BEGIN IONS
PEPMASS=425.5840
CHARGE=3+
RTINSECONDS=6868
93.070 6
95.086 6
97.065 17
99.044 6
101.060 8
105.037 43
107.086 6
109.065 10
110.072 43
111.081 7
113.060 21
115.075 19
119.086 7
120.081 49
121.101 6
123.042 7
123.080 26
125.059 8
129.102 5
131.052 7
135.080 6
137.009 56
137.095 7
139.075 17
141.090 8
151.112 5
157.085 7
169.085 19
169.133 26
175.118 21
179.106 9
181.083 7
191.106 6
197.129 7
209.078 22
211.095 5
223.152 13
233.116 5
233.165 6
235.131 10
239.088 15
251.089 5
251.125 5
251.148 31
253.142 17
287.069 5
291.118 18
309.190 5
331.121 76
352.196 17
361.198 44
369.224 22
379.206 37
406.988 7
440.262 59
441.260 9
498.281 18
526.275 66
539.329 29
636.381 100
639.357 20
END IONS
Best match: HLQFIPVAPPR
How sure: 0.99
Modifications: none
Molecular formula: C61H95N17O13
Explained intensity: 51%
Observed mass: 1273.730 Da
Stretches of unproven order: H1-L2
Labelled peaks:
110.072: immonium H
120.081: immonium F
169.133: int PV-CO
175.118: y_1
197.129: int PV
223.152: a_2
251.148: b_2
352.196: y_3-NH3
361.198: b_3-H2O
369.224: y_3
379.206: b_3
440.262: y_4
498.281: a_4
526.275: b_4
539.329: y_5
636.381: y_6
639.357: b_5

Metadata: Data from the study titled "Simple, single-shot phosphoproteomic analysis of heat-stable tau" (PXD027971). Species in the dataset: Macaca mulatta and Rattus norvegicus. Conditions of this sample: material: dorsolateral prefrontal cortex; time: 19.5 years of age; age group: aged, low tau phosphorylation; extract: heat-stable fraction, total lysate (unenriched). Peptides were produced with trypsin as the protease. Instrument | Q Exactive.